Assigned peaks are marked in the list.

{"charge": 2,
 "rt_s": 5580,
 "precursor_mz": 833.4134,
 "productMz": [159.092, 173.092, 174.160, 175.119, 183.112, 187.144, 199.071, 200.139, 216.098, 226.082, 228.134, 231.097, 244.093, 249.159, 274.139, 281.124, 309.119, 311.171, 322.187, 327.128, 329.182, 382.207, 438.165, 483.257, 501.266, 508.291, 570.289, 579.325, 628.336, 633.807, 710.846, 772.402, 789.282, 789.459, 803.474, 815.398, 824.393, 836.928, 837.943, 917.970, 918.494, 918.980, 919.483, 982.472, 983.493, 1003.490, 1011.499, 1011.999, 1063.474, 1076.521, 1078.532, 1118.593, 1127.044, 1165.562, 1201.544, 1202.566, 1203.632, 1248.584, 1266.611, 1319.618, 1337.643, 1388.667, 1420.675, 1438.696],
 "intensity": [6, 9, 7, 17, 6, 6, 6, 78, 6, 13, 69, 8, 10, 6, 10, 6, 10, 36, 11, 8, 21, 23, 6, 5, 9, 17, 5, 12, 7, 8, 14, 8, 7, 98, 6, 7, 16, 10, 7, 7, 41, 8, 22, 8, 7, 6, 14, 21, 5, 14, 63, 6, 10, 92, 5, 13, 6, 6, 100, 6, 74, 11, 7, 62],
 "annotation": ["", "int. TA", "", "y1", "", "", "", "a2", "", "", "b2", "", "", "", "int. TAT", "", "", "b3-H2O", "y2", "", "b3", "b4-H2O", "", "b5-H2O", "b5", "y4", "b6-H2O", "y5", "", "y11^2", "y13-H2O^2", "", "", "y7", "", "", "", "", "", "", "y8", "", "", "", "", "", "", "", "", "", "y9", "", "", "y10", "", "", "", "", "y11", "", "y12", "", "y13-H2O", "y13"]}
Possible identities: {"NLTATSC(+57.02)EPLASVFR": "99%"}
Mods: carbamidomethylation on C7
Precursor mass error: -4.2 ppm
Intensity explained: 72%
Backbone bonds with an ion: 11 of 14
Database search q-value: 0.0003
Source protein: Ribonuclease inhibitor (Rnh1, A0A061IDQ0)
Precursor neutral mass: 1664.812 Da
Termini: one end was not made by the enzyme

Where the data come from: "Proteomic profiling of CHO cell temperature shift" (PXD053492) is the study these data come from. The sample analysed here came from Cricetulus griseus. Sample details: strain: CHO-K1 (monoclonal antibody producing); material: cells; medium: SFM-II; treatment: temperature shift to 31 °C. Protease: trypsin. MS/MS on Orbitrap Eclipse, fragmentation by HCD.